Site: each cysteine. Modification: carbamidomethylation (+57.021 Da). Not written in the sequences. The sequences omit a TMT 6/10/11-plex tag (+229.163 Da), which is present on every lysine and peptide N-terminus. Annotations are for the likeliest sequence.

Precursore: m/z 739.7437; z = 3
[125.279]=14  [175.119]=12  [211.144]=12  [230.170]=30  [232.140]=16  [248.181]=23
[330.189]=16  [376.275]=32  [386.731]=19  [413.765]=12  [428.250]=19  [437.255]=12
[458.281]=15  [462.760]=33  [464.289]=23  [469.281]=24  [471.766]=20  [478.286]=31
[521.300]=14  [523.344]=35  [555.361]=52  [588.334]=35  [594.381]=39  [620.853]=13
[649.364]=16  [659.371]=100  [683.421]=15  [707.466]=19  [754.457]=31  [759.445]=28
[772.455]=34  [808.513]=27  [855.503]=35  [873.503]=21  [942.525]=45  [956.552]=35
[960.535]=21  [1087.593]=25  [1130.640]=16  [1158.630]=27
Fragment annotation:
175.119,y1
232.140,y2
555.361,y5
683.421,y6
754.457,y7
855.503,y8
956.552,y9
1087.593,y10
1158.630,y11
588.334,b3
659.371,b4
772.455,b5
873.503,b6
960.535,b7
1130.640,b9
942.525,b7-H2O
211.144,internal PL
230.170,cleaved tag
Assignment: GVW[+15.9949]ALTSVAMTTAQPLIGR
Confidence in the match: 70%
Precursor neutral mass: 2216.209 Da

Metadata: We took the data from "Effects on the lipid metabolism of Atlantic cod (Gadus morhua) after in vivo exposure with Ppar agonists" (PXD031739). Origin (species): Gadus morhua. Juvenile male Atlantic cod were injected with the Ppar agonists WY-14,643 or GW501516 at low and high dose, or with solvent control. Liver proteomics with TMT 10-plex labelling was used to study effects on lipid metabolism. The sample: material: liver. Peptides were produced with trypsin as the protease. Spectra were acquired by HCD fragmentation; the instrument was Q Exactive.